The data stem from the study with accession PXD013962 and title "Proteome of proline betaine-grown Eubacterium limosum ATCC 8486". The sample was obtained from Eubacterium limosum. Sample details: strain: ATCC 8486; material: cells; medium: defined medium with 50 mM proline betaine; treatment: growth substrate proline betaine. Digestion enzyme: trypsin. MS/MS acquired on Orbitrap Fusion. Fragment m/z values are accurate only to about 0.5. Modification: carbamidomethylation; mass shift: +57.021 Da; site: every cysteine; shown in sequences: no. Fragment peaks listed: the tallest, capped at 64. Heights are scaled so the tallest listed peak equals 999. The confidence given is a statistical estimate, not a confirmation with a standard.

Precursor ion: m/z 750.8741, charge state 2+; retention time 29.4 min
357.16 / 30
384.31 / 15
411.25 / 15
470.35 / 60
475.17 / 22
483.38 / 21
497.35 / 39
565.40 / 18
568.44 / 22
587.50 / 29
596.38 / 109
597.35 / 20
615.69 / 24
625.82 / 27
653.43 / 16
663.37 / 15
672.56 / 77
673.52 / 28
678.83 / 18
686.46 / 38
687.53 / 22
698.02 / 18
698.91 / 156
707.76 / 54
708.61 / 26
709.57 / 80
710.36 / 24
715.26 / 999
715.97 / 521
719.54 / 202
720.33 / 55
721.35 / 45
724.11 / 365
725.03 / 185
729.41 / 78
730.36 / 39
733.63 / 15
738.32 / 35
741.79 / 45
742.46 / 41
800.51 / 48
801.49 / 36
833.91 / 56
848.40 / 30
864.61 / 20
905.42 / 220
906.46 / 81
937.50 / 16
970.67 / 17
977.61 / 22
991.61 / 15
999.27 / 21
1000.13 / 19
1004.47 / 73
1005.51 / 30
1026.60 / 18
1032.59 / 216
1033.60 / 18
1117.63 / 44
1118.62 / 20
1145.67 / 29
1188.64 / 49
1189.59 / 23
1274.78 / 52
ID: AAGIALVGEDEWNR
Assignment confidence: high
PTMs: none
Formula: C65H101N19O22
Precursor mass error: -2.1 ppm
Bond coverage: 8 of 13
Order taken from the database: A2-I4, D10-E11, W12-R14
Annotation: 384.31 is b5+; 475.17 is y3+; 497.35 is b6+; 568.44 is a7+; 596.38 is b7+; 597.35 is b7+ isotope; 653.43 is b8+; 715.26 is y13++; 719.54 is y5+; 848.40 is y6+; 905.42 is y7+; 906.46 is y7+ isotope; 1004.47 is y8+; 1005.51 is y8+ isotope; 1026.60 is b11+; 1117.63 is y9+; 1118.62 is y9+ isotope; 1188.64 is y10+; 1189.59 is y10+ isotope